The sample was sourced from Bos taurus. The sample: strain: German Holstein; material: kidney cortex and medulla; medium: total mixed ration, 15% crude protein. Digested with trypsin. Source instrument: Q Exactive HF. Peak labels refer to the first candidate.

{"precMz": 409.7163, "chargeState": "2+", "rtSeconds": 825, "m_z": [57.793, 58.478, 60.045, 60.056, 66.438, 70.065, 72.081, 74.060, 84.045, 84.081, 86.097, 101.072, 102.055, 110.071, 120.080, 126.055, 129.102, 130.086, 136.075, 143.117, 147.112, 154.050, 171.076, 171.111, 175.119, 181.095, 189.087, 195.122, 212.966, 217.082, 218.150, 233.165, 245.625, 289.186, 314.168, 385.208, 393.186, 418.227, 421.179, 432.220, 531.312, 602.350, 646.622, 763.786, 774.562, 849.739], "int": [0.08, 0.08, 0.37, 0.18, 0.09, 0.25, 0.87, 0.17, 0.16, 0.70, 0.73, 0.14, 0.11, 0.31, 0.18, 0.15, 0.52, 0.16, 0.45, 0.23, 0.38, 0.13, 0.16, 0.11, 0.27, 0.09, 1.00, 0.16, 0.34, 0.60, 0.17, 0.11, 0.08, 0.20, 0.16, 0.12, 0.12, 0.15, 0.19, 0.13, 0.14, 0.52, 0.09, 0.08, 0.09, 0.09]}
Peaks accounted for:
  60.045 a1
  84.045 Imm-E-H2O
  84.081 Imm-K-NH3
  86.097 Imm-L/I
  102.055 Imm-E
  129.102 y1-H2O
  130.086 y1-NH3
  147.112 y1
  189.087 a2
  217.082 b2
  218.150 y2
  289.186 y3
  314.168 int(EAL)
  385.208 int(ALEA)
  418.227 y4
  531.312 y5
  602.350 y6
Candidates:
  SEALEAAK, very strong
Modifications: none; Molecular formula: C34H59N9O14; Calculated monoisotopic mass: 817.4181 Da; Intensity explained: 54%; From protein: Succinate-CoA ligase subunit beta (LOC283398, A5D9G3); Protein positions: 66-73; Measured neutral mass: 817.418 Da